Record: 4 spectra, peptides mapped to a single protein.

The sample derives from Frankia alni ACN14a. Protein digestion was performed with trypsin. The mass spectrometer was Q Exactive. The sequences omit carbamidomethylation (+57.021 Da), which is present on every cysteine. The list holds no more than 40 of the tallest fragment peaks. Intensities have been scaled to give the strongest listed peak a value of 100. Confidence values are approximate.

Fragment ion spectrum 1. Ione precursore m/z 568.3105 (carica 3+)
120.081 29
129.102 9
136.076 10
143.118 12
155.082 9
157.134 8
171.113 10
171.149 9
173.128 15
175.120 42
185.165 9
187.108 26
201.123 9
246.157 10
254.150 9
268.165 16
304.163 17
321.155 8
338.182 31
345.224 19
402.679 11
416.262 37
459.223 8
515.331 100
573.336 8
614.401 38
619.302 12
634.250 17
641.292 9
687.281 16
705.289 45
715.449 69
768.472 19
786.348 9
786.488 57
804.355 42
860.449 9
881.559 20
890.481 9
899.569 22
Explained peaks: 143.12 (int(AV-CO)), 171.11 (int(AV)), 173.13 (int(TV-CO)), 175.12 (y1), 201.12 (int(TV)), 246.16 (y2), 345.22 (y3), 416.26 (y4), 515.33 (y5), 614.40 (y6), 634.25 (b7), 641.29 (b8-CH4SO), 687.28 (b8-H2O), 705.29 (b8), 715.45 (y7), 768.47 (y8-H2O), 786.35 (b9-H2O), 786.49 (y8), 804.36 (b9), 881.56 (y9-H2O), 899.57 (y9)
Likeliest peptide: TDM[Oxidation]AGAAAVLATVVAVAR (prob. 99%)

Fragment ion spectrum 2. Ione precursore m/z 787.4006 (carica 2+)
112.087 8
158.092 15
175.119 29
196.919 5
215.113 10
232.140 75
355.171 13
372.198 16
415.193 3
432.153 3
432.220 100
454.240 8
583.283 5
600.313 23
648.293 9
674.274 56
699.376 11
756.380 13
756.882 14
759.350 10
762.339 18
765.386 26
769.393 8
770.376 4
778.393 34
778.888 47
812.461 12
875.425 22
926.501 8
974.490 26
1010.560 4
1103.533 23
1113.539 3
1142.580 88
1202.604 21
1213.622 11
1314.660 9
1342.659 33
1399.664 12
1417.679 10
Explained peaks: 112.09 (imm(R-NH3)), 158.09 (y1-NH3), 175.12 (y1), 215.11 (y2-NH3), 232.14 (y2), 355.17 (b4-NH3), 372.20 (b4), 415.19 (y4-NH3), 432.22 (y4), 454.24 (b5-NH3), 583.28 (b6-NH3), 600.31 (b6), 648.29 (y6), 699.38 (b7), 762.34 (y7), 778.39 (precursor-H2O^2), 778.89 (precursor-NH3^2), 812.46 (b8), 875.43 (y8), 926.50 (b9), 974.49 (y9), 1103.53 (y10), 1142.58 (b11), 1202.60 (y11), 1213.62 (b12), 1314.66 (a13), 1342.66 (b13)
Likeliest peptide: GGTRVEVLNTDAEGR (prob. 99%)

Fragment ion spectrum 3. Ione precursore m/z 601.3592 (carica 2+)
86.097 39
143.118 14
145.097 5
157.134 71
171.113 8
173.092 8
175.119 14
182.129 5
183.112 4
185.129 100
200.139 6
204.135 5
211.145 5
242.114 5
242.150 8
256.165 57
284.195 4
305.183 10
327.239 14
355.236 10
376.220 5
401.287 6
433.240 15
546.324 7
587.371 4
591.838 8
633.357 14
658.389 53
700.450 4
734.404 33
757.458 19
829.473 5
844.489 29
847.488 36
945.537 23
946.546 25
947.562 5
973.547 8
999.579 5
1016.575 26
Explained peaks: 86.10 (imm(L/I)), 143.12 (int(AV-CO)), 145.10 (int(AT-CO)), 157.13 (a2), 171.11 (int(AV)), 173.09 (int(AT)), 185.13 (b2), 204.14 (y2), 242.15 (int(AAV)), 256.17 (b3), 284.20 (int(AVL)), 305.18 (y3), 327.24 (a4), 355.24 (b4), 376.22 (y4), 433.24 (y5), 546.32 (y6), 633.36 (y7), 734.40 (y8), 829.47 (y9-H2O), 847.49 (y9), 999.58 (y11-H2O)
Likeliest peptide: LAAVLTSLGATGK (prob. 99%)

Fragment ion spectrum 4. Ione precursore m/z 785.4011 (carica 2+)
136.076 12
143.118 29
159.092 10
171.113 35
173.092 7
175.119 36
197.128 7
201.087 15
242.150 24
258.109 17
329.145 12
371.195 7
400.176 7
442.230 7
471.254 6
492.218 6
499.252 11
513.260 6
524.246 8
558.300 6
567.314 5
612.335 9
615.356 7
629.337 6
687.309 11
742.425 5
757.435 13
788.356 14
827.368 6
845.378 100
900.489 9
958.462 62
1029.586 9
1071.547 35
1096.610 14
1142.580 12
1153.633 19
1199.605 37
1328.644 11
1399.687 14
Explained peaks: 136.08 (imm(Y)), 143.12 (a2), 171.11 (b2), 173.09 (int(AE-CO)), 175.12 (y1), 201.09 (int(AE)), 242.15 (b3), 258.11 (int(AEG)), 329.15 (int(AEGA)), 371.20 (b4), 471.25 (a6), 499.25 (b6), 524.25 (y4), 612.34 (b7), 687.31 (y5), 788.36 (y6), 827.37 (y7-H2O), 845.38 (y7), 958.46 (y8), 1071.55 (y9), 1142.58 (y10), 1199.61 (y11), 1328.64 (y12), 1399.69 (y13)
Likeliest peptide: AVAEGALLGTYSFDR (prob. 99%)

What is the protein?
Probable cytosol aminopeptidase (pepA, Q0RFF5).

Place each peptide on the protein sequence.
LAAVLTSLGATGK (28-40), AVAEGALLGTYSFDR (120-134), TDMAGAAAVLATVVAVAR (280-297), GGTRVEVLNTDAEGR (330-344).

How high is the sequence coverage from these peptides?
The sequence coverage is 61 of 505 residues, equal to 12%.